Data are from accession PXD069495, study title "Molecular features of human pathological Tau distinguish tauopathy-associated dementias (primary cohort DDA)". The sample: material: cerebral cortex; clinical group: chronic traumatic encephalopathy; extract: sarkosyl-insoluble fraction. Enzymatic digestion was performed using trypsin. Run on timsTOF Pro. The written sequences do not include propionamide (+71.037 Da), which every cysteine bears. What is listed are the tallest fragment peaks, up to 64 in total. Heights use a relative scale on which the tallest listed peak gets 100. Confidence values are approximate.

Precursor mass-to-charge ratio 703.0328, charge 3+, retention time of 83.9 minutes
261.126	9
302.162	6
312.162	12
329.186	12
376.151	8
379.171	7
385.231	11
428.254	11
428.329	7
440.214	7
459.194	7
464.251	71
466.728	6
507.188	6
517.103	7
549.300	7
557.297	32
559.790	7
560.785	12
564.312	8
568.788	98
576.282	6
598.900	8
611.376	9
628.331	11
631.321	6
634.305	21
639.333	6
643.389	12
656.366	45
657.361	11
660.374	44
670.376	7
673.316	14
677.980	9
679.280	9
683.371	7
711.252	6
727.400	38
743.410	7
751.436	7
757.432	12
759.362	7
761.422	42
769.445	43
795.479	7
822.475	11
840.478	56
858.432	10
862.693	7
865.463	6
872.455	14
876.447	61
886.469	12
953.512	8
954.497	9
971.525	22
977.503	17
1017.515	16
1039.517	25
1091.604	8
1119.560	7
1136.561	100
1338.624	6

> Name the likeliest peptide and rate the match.
LDTQVVLAMPYDTPVPGYK
ID confidence: confident

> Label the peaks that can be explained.
m/z 464.25: y(4)
m/z 660.37: y(6)
m/z 761.42: y(7)
m/z 876.45: y(8)
m/z 1039.52: y(9)
m/z 1136.56: y(10)
m/z 568.79: y(10)^2
m/z 634.31: y(11)^2
m/z 1338.62: y(12)
m/z 557.30: b(5)
m/z 656.37: b(6)
m/z 769.45: b(7)
m/z 840.48: b(8)
m/z 971.53: b(9)
m/z 743.41: y(7)-18
m/z 858.43: y(8)-18
m/z 559.79: y(10)-18^2
m/z 440.21: b(4)-18
m/z 639.33: b(6)-17
m/z 751.44: b(7)-18
m/z 822.48: b(8)-18
m/z 953.51: b(9)-18
m/z 954.50: b(9)-17
m/z 261.13: internal-PY
m/z 376.15: internal-PYD
m/z 428.25: internal-TQVV
m/z 507.19: internal-MPYD
m/z 673.32: internal-PYDTPV

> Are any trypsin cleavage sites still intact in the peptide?
Zero missed sites.

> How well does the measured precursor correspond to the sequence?
Error +2.8 ppm vs. calculated m/z 703.0309.

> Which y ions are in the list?
y4, y6, y7, y8, y9, y10, y11 and y12.

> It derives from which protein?
Glycogen phosphorylase, brain form (PYGB, P11216), residues 217 to 235.